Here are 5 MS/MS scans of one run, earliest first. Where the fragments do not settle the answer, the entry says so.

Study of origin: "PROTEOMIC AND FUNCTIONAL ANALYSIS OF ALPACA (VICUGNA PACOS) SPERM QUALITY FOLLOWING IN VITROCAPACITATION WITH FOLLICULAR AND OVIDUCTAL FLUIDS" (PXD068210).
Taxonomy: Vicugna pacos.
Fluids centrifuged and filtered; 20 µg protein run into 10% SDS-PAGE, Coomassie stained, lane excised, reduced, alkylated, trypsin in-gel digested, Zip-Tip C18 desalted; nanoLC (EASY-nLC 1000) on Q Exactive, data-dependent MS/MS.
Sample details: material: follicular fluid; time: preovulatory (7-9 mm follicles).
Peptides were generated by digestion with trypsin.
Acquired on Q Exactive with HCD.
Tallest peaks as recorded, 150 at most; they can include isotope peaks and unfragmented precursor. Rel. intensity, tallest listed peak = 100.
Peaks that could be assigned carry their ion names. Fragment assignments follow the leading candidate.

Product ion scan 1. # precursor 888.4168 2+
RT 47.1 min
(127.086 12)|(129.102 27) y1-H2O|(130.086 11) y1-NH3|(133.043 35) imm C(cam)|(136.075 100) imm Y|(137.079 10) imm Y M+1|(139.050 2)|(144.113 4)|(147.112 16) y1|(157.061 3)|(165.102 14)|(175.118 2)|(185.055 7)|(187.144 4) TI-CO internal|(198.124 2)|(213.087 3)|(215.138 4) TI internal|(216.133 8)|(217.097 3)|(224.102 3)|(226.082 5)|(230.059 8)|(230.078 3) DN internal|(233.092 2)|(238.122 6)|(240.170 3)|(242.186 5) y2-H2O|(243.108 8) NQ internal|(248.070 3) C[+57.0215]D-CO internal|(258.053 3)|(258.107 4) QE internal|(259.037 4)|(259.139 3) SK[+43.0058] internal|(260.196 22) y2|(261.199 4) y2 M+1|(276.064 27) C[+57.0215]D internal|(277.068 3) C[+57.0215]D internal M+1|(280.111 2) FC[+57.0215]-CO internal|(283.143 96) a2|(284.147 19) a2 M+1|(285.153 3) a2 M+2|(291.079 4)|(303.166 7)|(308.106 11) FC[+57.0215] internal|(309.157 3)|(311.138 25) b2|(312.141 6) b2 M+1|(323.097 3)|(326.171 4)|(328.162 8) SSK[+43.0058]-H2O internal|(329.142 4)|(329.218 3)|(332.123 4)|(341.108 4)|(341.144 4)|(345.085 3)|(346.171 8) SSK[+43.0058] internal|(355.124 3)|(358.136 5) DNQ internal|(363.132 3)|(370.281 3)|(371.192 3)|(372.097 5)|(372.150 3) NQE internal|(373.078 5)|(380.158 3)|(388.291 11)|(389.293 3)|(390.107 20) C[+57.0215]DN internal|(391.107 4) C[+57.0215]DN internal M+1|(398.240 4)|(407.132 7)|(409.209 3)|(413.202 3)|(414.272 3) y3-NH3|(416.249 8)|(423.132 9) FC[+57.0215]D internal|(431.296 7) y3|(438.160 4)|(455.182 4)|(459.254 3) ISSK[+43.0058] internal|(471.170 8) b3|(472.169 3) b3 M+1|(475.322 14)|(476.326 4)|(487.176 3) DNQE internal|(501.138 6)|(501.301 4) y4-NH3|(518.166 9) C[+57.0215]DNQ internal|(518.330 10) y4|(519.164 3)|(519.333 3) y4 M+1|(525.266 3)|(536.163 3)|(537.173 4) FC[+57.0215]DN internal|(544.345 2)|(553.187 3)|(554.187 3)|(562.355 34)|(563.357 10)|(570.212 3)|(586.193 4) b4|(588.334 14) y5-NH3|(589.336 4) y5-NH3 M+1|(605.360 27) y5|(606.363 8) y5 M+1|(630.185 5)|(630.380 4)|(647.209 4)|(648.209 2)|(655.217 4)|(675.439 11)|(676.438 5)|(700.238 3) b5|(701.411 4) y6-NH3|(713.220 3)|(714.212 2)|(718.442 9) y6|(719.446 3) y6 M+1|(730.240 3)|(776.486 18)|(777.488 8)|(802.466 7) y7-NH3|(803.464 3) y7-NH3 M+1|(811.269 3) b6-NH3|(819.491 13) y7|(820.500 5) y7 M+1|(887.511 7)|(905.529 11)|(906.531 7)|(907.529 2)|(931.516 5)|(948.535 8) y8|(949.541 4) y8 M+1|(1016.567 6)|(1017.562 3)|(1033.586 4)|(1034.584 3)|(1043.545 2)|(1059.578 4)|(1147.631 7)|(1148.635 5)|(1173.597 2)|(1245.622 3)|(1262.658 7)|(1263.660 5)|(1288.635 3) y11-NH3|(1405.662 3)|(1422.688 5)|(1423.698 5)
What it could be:
- YFC[+57.0215]DNQETISSK[+43.0058]LK, probability 55%
- [+43.0058]-YFC[+57.0215]DNQETISSKLK, probability 30%
The fragments leave the site open.

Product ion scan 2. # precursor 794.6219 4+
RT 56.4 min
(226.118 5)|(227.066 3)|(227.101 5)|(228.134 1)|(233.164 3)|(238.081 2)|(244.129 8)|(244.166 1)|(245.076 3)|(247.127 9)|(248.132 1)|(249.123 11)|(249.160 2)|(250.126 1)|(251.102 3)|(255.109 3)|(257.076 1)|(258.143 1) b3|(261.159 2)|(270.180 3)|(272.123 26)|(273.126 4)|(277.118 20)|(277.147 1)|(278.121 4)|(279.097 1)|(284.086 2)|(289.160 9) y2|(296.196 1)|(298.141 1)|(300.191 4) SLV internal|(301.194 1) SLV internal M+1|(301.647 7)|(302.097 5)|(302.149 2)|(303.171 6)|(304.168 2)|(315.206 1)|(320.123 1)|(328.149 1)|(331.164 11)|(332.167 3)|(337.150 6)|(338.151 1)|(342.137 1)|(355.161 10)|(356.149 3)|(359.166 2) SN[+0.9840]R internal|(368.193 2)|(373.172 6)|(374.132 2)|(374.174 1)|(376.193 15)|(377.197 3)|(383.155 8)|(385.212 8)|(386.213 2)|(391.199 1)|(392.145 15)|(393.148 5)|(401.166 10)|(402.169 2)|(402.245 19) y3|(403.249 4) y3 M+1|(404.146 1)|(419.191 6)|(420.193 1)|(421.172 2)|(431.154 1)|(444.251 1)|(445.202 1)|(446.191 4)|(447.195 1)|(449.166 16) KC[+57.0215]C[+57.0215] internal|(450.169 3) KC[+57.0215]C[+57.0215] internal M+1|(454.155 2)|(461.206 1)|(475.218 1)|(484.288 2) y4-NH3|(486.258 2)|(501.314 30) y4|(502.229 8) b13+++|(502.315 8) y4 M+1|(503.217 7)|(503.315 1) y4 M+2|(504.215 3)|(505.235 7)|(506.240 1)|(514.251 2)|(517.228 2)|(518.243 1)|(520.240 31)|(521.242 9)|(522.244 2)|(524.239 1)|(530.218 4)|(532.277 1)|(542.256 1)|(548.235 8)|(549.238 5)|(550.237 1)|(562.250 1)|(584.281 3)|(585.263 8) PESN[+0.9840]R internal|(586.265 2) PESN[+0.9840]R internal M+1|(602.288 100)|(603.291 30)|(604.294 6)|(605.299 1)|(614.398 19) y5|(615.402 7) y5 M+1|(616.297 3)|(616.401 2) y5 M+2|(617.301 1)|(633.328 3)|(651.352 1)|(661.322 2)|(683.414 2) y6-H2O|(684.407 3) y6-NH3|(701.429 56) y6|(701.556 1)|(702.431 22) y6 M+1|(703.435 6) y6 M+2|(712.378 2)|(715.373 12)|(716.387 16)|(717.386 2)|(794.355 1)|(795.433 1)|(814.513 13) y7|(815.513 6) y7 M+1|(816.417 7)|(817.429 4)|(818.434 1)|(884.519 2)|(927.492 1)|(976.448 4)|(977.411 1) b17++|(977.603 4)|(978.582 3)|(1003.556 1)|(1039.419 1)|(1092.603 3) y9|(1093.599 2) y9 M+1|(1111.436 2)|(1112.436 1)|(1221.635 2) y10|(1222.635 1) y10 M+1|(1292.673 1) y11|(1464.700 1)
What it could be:
- VGTKC[+57.0215]C[+57.0215]TLPESN[+0.9840]RMSC[+57.0215]AEDYLSLVLNR via the M+1 peak, probability 85%
Theoretical neutral mass: 3173.4614 Da; Residues whose order the peaks leave open: V1-T3, K4-R13, M14-C16, D19-Y20, N26-R27

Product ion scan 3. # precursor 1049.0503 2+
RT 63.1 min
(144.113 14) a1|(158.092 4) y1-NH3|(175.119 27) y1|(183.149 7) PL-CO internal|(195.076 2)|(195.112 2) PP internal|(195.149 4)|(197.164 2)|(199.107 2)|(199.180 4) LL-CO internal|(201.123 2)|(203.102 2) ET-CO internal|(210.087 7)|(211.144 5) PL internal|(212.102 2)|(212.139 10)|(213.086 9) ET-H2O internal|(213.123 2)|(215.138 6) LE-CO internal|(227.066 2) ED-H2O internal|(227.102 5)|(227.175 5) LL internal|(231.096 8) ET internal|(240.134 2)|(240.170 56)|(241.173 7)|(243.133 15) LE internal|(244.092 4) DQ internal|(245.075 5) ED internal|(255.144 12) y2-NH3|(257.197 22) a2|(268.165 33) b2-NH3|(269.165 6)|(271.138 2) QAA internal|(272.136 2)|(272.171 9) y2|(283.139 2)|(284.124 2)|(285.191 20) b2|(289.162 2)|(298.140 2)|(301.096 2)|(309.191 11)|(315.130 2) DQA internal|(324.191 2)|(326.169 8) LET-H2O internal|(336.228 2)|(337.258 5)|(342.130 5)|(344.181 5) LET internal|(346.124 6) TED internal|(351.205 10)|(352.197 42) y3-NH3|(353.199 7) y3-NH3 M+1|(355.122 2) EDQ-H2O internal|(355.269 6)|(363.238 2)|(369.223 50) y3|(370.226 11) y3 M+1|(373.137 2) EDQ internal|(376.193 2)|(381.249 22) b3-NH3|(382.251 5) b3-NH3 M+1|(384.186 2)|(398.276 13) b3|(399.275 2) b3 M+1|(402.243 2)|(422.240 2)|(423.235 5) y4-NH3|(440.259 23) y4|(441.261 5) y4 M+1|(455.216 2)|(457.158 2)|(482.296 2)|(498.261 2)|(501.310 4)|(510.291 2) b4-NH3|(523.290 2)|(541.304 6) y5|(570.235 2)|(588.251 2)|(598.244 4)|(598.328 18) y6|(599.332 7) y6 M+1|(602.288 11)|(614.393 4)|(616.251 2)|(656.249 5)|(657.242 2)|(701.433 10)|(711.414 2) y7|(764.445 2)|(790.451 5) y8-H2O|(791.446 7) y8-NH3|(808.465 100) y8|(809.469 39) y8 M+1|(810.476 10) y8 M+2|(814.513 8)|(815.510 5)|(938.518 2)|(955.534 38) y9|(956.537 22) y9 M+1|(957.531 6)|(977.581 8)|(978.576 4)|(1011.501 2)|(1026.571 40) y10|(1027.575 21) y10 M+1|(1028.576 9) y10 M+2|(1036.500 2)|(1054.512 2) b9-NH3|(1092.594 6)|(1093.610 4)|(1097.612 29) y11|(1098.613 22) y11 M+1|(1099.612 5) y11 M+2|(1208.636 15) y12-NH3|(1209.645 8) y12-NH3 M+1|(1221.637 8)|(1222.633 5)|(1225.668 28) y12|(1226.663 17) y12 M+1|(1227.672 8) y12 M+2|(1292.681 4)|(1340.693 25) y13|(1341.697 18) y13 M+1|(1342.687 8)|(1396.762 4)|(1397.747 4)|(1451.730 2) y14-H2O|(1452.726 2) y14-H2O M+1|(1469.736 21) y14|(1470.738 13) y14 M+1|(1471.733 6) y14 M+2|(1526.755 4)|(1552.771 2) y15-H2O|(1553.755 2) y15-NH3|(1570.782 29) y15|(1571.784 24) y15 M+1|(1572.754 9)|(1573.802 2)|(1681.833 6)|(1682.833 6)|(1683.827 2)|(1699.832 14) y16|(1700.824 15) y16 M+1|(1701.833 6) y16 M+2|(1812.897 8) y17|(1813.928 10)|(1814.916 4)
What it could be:
- K[+43.0058]LLETEDQAAFPLGTAPPR, probability 85%
- [+43.0058]-KLLETEDQAAFPLGTAPPR, probability 5%
The fragments leave the site open.
Theoretical neutral mass: 2096.0902 Da; Residues whose order the peaks leave open: K1-L2

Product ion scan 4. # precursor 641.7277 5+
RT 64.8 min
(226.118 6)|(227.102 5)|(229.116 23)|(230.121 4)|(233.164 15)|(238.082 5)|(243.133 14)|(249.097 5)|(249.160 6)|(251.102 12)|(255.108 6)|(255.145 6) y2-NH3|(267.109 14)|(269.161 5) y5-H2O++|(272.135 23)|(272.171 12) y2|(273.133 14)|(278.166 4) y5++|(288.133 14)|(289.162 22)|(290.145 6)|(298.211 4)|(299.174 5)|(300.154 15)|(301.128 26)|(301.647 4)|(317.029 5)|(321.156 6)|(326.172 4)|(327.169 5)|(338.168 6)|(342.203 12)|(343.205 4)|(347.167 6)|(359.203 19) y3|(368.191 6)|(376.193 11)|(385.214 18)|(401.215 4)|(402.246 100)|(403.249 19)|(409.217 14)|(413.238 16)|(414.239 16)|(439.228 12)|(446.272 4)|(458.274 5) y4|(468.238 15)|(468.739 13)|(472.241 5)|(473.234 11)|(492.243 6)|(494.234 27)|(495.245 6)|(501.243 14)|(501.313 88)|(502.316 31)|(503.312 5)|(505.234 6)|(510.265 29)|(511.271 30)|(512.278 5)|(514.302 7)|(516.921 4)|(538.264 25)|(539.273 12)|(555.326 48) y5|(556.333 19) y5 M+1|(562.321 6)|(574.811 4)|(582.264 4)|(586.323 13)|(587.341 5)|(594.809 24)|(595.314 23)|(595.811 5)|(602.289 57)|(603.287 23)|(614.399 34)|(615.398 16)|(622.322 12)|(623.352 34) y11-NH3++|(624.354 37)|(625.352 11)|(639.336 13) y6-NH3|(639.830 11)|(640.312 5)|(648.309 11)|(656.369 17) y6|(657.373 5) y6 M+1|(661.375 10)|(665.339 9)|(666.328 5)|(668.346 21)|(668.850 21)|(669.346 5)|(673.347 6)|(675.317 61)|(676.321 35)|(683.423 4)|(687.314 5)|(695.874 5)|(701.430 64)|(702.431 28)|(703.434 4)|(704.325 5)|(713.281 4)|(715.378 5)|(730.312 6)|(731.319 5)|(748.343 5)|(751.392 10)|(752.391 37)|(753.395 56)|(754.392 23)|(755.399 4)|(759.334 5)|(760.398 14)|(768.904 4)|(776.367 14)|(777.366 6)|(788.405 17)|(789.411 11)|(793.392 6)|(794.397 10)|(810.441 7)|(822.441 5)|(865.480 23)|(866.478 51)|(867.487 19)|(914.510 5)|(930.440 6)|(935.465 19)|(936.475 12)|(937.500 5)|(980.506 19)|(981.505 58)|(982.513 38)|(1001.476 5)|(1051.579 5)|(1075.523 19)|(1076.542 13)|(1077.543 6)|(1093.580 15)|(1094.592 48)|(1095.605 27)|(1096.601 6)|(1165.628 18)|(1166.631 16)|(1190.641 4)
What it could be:
- M[+15.9949]SC[+57.0215]AEDYLSLVLNRLC[+57.0215]VLHEKTPVSPR via the M+1 peak, probability 55%

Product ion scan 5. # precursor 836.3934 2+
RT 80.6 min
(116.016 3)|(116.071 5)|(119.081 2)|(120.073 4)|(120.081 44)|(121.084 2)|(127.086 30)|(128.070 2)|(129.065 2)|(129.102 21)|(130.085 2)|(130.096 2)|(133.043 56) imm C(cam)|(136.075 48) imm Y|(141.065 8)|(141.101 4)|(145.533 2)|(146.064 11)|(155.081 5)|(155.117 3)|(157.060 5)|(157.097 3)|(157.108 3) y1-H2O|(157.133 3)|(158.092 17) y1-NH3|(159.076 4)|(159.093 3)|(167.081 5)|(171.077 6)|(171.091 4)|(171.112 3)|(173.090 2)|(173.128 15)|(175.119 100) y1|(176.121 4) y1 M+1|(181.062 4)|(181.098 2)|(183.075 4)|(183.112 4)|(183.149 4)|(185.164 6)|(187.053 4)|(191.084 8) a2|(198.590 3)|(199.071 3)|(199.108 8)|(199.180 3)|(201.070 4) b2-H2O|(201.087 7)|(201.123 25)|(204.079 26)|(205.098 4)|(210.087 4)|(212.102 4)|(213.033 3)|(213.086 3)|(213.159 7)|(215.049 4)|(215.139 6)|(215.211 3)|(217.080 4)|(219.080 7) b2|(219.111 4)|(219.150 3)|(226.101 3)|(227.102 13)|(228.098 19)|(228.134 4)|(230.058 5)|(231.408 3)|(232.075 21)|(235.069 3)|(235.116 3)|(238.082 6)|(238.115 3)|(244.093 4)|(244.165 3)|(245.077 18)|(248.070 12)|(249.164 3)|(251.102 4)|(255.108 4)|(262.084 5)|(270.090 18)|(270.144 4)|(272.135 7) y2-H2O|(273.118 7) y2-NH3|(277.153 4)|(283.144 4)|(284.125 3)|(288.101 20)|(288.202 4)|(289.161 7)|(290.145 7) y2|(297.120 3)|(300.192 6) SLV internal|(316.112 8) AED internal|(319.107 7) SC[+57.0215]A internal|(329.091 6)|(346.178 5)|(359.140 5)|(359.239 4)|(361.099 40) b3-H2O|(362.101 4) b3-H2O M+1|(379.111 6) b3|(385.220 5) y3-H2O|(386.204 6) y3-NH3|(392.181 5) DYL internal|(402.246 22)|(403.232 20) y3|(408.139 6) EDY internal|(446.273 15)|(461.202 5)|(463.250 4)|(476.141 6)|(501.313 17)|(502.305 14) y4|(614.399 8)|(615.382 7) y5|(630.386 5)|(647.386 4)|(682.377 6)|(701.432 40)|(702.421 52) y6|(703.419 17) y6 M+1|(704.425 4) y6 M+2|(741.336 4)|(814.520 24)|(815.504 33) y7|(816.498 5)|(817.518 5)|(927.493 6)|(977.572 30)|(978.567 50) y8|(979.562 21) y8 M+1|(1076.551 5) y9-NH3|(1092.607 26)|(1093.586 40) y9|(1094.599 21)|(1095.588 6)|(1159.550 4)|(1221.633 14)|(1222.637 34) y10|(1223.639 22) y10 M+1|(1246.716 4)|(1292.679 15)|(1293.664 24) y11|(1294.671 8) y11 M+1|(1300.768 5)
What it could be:
- MSC[+57.0215]AEDYLSLVLN[+0.9840]R, probability 70%
- MSC[+57.0215]AEDYLSLVLNR via the M+1 peak, probability 5%
The 1 Da shift has two readings: isotope or deamidation.